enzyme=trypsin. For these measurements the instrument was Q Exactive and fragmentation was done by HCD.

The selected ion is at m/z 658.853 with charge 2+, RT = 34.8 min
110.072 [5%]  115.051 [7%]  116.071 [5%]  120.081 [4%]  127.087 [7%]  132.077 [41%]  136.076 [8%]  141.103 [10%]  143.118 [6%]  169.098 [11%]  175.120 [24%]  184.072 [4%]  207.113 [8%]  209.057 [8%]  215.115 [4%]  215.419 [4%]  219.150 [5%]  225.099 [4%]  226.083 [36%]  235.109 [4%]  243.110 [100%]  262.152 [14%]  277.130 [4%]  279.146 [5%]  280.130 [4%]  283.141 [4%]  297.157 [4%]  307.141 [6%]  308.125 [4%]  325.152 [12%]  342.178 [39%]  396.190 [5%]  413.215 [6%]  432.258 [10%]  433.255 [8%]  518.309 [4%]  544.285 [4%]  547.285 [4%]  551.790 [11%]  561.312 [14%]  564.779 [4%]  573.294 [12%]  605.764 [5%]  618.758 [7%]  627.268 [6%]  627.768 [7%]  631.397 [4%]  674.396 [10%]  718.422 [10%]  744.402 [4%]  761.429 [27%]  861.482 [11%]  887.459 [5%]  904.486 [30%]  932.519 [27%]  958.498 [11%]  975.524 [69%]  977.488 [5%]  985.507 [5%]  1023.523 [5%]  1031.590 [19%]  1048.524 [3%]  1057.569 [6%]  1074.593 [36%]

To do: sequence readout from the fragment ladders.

The precursor ion (m/z 658.853, charge 2+) has a neutral mass of 1315.691 Da.

y ladder from the C-terminus, baseline water + proton = 19.018:
y1 175.120: +156.102 = R
y2 262.152: +87.032 = S
y4 518.309: +256.157 = possibly K + Q (order not shown)
y5 631.397: +113.088 = L/I
y6 718.422: +87.025 = S
y7 904.486: +186.064 = E(+57.02)
y8 975.524: +71.038 = A
y9 1074.593: +99.069 = V
Final y -> MH+: 242.11 = possibly N + Q (order not shown)

b ladder, starting at 1.007 for a proton, read from the N-terminus:
b2 243.110: +242.103 = possibly N + Q (order not shown)
b3 342.178: +99.068 = V
b4 413.215: +71.037 = A

So far the sequence reads [242.103 Da]VAE[Carbamidomethyl]SL[256.157 Da]SR, with masses in place of the unread parts. L is written for L/I.

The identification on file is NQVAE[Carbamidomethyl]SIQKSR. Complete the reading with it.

- NQ: calculated 242.102, observed 242.103
- QK: calculated 256.154, observed 256.157
Whole peptide: calculated 1315.684 Da, measured 1315.691.

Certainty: highly likely, 90%
Peak identities: 175.120 [y_1] | 215.115 [a_2] | 225.099 [b_2-H2O] | 226.083 [b_2-NH3] | 243.110 [b_2] | 262.152 [y_2] | 325.152 [b_3-NH3] | 342.178 [b_3] | 396.190 [b_4-NH3] | 413.215 [b_4] | 518.309 [y_4] | 631.397 [y_5] | 718.422 [y_6] | 887.459 [y_7-NH3] | 904.486 [y_7] | 958.498 [y_8-NH3] | 975.524 [y_8] | 1057.569 [y_9-NH3] | 1074.593 [y_9]